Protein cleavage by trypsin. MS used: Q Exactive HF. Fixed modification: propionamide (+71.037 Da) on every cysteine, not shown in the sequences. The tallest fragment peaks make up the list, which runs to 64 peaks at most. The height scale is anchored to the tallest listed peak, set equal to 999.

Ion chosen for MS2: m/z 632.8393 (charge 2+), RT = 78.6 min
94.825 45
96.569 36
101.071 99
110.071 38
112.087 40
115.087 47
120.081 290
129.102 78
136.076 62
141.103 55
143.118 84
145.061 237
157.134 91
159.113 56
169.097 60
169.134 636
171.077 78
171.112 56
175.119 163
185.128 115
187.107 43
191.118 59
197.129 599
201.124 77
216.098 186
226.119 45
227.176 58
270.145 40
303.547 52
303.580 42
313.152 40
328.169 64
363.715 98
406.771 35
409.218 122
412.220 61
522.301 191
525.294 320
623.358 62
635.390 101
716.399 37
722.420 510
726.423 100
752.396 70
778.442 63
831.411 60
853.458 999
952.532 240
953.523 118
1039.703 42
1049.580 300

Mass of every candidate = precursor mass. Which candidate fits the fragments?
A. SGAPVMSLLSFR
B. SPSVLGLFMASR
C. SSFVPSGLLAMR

A

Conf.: confident, 99%
Peak assignments:
112.087  imm(R-NH3)
120.081  imm(F)
141.103  internal AP-CO
145.061  b2
169.097  internal AP
169.134  internal PV-CO
175.119  y1
197.129  internal PV
201.124  internal SL
216.098  b3
226.119  internal GAP
227.176  internal LL
313.152  b4
328.169  internal PVM
409.218  y3
412.220  b5
522.301  y4
525.294  y9++
635.390  y5
722.420  y6
853.458  y7
952.532  y8
1049.580  y9